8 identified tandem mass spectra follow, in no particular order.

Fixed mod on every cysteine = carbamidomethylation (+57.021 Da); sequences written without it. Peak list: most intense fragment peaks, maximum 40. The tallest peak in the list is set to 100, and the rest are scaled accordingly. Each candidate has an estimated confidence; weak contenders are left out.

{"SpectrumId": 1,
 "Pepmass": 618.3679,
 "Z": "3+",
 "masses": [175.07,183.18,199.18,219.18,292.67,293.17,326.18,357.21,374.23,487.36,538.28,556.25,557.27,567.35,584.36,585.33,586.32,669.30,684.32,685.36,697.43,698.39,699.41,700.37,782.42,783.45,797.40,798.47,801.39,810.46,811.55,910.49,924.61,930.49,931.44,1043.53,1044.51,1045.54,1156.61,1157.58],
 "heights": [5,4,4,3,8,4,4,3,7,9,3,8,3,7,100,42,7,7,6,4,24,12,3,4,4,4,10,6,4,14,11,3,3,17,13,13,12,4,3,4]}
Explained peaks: y(1) at 175.07, a(2) at 219.18, y(5)(2+) at 292.67, y(3) at 374.23, y(4) at 487.36, y(5) at 584.36, y(6) at 697.43, y(6) iso1 at 698.39, b(6) at 700.37, b(7)-H2O at 783.45, b(7) at 801.39, y(7) at 810.46, b(8) at 930.49, b(8) iso1 at 931.44, b(9) at 1043.53, b(10) at 1156.61
Likeliest peptide: FVKPLDTELILPLAQR (0.99)
Calculated mass: 1852.0822 Da
Share of listed intensity explained: 59%
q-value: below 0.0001
Source protein: 1-deoxy-D-xylulose-5-phosphate synthase (dxs, Q10ZY2)

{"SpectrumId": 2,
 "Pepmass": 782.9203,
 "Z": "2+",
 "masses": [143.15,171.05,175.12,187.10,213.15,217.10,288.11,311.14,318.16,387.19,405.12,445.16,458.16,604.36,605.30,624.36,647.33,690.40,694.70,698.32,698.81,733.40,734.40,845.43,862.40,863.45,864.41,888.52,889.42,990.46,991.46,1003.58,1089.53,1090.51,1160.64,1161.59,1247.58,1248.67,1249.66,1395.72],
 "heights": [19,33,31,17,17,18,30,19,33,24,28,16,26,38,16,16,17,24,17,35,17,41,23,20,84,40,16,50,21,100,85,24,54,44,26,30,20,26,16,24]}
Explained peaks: a(2) at 143.15, b(2) at 171.05, y(1) at 175.12, b(3) at 318.16, b(4)-H2O or y(3)-NH3 at 387.19, b(4) at 405.12, b(5)-H2O at 458.16, y(5) at 604.36, y(5) iso1 at 605.30, y(11)(2+) at 624.36, y(12)(2+) at 698.32, y(6) at 733.40, y(6) iso1 at 734.40, y(7)-NH3 at 845.43, y(7) at 862.40, y(7) iso1 at 863.45, y(8) at 990.46, y(9) at 1089.53, y(9) iso1 at 1090.51, y(10) at 1160.64, b(11) at 1161.59, y(11) at 1247.58
Likeliest peptide: AVFSAVKEELSTQR (0.99)
Calculated mass: 1563.8257 Da
Share of listed intensity explained: 63%
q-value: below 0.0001
Source protein: DUF2267 domain-containing protein (Tery_1989, Q113T4)

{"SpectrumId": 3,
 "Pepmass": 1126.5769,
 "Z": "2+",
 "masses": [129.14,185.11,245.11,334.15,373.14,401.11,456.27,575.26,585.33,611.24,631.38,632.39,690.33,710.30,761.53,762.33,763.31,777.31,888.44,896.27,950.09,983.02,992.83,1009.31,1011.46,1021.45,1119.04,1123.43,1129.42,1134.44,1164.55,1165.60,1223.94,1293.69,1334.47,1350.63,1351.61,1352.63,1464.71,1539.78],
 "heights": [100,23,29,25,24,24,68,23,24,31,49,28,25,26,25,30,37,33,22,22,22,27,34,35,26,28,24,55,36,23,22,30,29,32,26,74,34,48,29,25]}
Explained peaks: y(1)-H2O at 129.14, a(2) at 185.11, b(4) at 456.27, b(5) at 585.33, y(6) at 631.38, a(7) at 761.53, y(8) at 888.44, y(18)-H2O(2+) at 1011.46, y(10) at 1164.55, y(11) at 1293.69, y(12) at 1350.63, y(12) iso1 at 1351.61, a(13) at 1464.71
Likeliest peptide: VLKDEGFIGEFEQEGEGIKK (0.90)
Calculated mass: 2251.1372 Da
Share of listed intensity explained: 40%
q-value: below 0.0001
Source protein: Small ribosomal subunit protein uS8 (rpsH, Q110C0)

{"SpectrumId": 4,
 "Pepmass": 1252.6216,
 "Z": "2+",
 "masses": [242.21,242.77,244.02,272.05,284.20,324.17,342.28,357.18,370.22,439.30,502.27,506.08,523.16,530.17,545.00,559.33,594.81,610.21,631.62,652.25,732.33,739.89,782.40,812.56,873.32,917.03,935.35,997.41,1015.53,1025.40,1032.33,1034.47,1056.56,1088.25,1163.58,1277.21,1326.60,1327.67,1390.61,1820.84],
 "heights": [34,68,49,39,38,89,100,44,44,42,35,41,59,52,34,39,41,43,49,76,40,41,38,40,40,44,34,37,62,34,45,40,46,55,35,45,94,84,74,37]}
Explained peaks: b(3)-H2O at 324.17, b(3) at 342.28, b(7) at 652.25, y(7) at 732.33, y(13) at 1390.61
Likeliest peptide: ELVAAPANSCTPITM[Oxidation]AETAQTLAK (0.90)
Calculated mass: 2503.2298 Da
Share of listed intensity explained: 19%
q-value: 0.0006
Source protein: Probable cytosol aminopeptidase (pepA, Q11A96)

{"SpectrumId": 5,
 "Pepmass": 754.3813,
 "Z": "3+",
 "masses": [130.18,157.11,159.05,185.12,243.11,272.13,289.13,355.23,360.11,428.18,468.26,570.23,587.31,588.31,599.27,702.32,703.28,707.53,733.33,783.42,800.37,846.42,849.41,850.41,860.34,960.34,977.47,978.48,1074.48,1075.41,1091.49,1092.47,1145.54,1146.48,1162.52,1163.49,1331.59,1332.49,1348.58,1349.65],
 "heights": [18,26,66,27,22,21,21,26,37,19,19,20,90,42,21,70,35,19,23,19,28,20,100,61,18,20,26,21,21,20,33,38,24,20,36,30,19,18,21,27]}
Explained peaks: a(2) or y(1)-H2O at 157.11, Imm-W at 159.05, b(2) at 185.12, b(3) at 272.13, y(2) at 289.13, b(4)-H2O at 355.23, y(3) at 360.11, b(5)-H2O at 468.26, y(5)-NH3 at 570.23, y(5) at 587.31, y(5) iso1 at 588.31, y(6) at 702.32, y(6) iso1 at 703.28, b(8)-NH3 at 783.42, b(8) at 800.37, y(7) at 849.41, y(7) iso1 at 850.41, y(8)-NH3 at 960.34, y(8) at 977.47, y(19)(2+) or y(9)-NH3 at 1074.48, y(9) at 1091.49, y(10)-NH3 at 1145.54, y(10)-NH3 iso1 at 1146.48, y(10) at 1162.52, y(10) iso1 at 1163.49, y(11)-NH3 at 1331.59, y(11)-NH3 iso1 at 1332.49, y(11) at 1348.58
Likeliest peptide: LASTIENAIWANQFDNLANR (0.99)
Calculated mass: 2260.1236 Da
Share of listed intensity explained: 79%
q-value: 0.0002
Source protein: cysteine synthase (Tery_4742, Q10VM5)

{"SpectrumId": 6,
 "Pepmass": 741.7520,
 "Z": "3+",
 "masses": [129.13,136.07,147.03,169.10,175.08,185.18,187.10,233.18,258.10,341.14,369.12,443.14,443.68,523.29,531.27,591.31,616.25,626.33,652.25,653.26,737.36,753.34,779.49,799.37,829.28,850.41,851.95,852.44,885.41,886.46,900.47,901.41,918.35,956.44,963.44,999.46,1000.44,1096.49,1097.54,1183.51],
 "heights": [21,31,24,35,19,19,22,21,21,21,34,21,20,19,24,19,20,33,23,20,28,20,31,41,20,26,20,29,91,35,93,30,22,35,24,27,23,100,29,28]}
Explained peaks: y(1)-H2O at 129.13, y(1) at 147.03, y(8)(2+) at 443.14, y(5) at 616.25, b(7) or y(15)(2+) at 779.49, b(8) at 850.41, y(8) at 885.41, b(18)(2+) at 918.35, y(9) at 956.44, y(19)(2+) at 999.46
Likeliest peptide: KPLITILAGSCLAPGDVQEIK (0.90)
Calculated mass: 2222.2344 Da
Share of listed intensity explained: 26%
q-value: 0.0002
Source protein: Nitrogenase iron-molybdenum cofactor biosynthesis protein NifE (nifEN, Q9KJL7)

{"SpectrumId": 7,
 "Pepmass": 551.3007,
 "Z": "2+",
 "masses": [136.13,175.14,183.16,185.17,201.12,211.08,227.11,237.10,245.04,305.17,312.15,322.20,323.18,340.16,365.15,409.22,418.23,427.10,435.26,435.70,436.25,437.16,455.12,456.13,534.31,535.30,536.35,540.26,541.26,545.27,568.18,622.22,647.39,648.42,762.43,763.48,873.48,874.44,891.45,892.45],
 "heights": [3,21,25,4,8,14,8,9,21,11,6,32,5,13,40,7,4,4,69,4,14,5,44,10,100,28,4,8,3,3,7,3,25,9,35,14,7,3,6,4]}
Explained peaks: y(1) at 175.14, a(2) at 183.16, b(2) at 211.08, y(2)-NH3 at 305.17, a(3) at 312.15, y(2) at 322.20, b(3) at 340.16, y(3)-NH3 at 418.23, a(4) at 427.10, y(3) at 435.26, b(4) at 455.12, b(4) iso1 at 456.13, y(4) at 534.31, y(4) iso1 at 535.30, a(5) at 540.26, b(5) at 568.18, y(5) at 647.39, y(5) iso1 at 648.42, y(6) at 762.43, y(6) iso1 at 763.48, y(7)-H2O at 873.48, y(7) at 891.45, y(7) iso1 at 892.45
Likeliest peptide: [Gln->pyro-Glu]-QVEDIVIFR (0.99)
Calculated mass: 1100.5866 Da
Share of listed intensity explained: 77%
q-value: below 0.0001
Source protein: ATP-binding region, ATPase-like (Tery_4127, Q10X89)

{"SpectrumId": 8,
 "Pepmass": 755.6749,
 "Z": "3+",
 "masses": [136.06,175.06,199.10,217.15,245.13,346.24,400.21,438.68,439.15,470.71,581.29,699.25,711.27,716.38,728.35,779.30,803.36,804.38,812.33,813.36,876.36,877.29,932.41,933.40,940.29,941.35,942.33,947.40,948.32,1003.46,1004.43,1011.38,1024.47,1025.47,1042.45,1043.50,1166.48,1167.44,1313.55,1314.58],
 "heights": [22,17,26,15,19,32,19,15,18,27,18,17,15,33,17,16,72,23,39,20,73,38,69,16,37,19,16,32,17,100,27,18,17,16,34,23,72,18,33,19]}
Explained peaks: y(1) at 175.06, b(4) at 400.21, y(8)(2+) at 470.71, b(6)-H2O at 581.29, b(7)-NH3 at 711.27, b(7) at 728.35, y(8) at 940.29, y(8) iso1 at 941.35, y(9) at 1011.38, b(11)-H2O or y(20)-H2O(2+) at 1024.47, b(11) at 1042.45, b(11) iso1 at 1043.50
Likeliest peptide: QALSQAEAGADIVAPSDM[Oxidation]M[Oxidation]DGR (0.90)
Calculated mass: 2264.0049 Da
Share of listed intensity explained: 22%
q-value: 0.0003
Source protein: Delta-aminolevulinic acid dehydratase (Tery_4608, Q10VZ2)

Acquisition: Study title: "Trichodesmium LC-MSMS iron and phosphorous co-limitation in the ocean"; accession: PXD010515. The sample material stems from Trichodesmium erythraeum IMS101. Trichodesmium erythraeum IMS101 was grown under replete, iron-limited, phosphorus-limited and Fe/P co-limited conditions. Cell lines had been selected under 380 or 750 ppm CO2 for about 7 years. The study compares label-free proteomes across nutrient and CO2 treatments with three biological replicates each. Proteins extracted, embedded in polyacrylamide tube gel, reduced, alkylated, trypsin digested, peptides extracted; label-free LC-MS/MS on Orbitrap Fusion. Recorded for this sample: strain: IMS101. Digest: trypsin. Recorded on Orbitrap Fusion. Fragment masses are of low resolution, good to about 0.5 m/z.